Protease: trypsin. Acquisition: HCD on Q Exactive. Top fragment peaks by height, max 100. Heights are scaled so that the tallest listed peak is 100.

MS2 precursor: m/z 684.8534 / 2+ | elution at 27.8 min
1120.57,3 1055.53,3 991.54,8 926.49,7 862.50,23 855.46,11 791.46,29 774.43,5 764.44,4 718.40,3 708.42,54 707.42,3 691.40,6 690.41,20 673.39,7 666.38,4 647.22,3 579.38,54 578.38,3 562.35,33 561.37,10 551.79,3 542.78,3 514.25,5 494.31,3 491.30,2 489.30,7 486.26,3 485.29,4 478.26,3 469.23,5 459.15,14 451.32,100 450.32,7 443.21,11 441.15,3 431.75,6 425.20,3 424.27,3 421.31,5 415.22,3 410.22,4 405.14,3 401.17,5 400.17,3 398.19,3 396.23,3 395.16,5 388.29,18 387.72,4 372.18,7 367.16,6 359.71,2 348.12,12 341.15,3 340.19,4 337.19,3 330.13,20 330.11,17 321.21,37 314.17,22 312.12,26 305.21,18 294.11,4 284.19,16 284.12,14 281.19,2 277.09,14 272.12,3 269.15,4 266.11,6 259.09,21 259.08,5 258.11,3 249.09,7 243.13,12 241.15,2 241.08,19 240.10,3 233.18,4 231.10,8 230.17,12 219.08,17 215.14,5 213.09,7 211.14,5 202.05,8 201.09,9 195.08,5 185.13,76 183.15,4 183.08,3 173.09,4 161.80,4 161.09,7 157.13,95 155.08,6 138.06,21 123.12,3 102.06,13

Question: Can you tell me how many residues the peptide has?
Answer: Residues: 9.

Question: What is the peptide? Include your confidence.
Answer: ALEEAM(+15.99)EQK(+304.21), 0.99

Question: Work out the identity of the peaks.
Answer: 451.32 = y1; 579.38 = y2; 708.42 = y3; 855.46 = y4; 926.49 = y5; 1055.53 = y6; 185.13 = b2; 314.17 = b3; 443.21 = b4; 514.25 = b5; 561.37 = y2-H2O; 562.35 = y2-NH3; 690.41 = y3-H2O; 691.40 = y3-NH3; 791.46 = y4-CH4SO; 862.50 = y5-CH4SO; 991.54 = y6-CH4SO; 425.20 = b4-H2O; 157.13 = a2; 415.22 = a4; 486.26 = a5; 173.09 = internal EA-CO; 183.08 = internal EA-H2O; 201.09 = internal EA; 215.14 = internal LE-CO; 219.08 = internal AM(+15.99); 231.10 = internal EE-CO; 240.10 = internal EQ-H2O; 241.08 = internal EE-H2O; 243.13 = internal LE; 249.09 = internal M(+15.99)E-CO; 258.11 = internal EQ; 259.08 = internal M(+15.99)E-H2O; 259.09 = internal EE; 277.09 = internal M(+15.99)E; 312.12 = internal EEA-H2O; 330.11 = internal EAM(+15.99)-H2O; 330.13 = internal EEA; 348.12 = internal EAM(+15.99); 372.18 = internal LEE; 405.14 = internal M(+15.99)EQ; 102.06 = imm(E); 305.21 = intact tag

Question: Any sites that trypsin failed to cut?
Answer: No site was missed.